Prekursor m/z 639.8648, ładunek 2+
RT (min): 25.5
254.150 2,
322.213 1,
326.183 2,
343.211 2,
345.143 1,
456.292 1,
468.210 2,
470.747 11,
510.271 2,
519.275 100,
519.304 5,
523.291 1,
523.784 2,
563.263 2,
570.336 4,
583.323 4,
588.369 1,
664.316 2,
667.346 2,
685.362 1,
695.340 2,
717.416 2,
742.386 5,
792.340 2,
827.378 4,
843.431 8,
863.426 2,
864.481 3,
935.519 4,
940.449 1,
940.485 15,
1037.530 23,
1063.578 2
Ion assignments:
343.211: y3
456.292: y4
570.336: y5
685.362: y6
742.386: y7
843.431: y8
940.485: y9
470.747: y9++
1037.530: y10
519.275: y10++
583.323: y11++
326.183: y3-NH3
667.346: y6-H2O
510.271: y10-H2O++
322.213: b3-NH3
468.210: internal-PPTGD
ID: LKPPTGDNLPAR [high]
Modified residues: none
Molecular formula: C56H95N17O17
Precursor mass error: +4.6 ppm
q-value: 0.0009
Order not shown by the fragments: P10-R12

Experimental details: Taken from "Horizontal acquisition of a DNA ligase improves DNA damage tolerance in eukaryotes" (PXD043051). Organism(s): Adineta vaga. Protease used: trypsin. Acquisition was done on timsTOF Pro.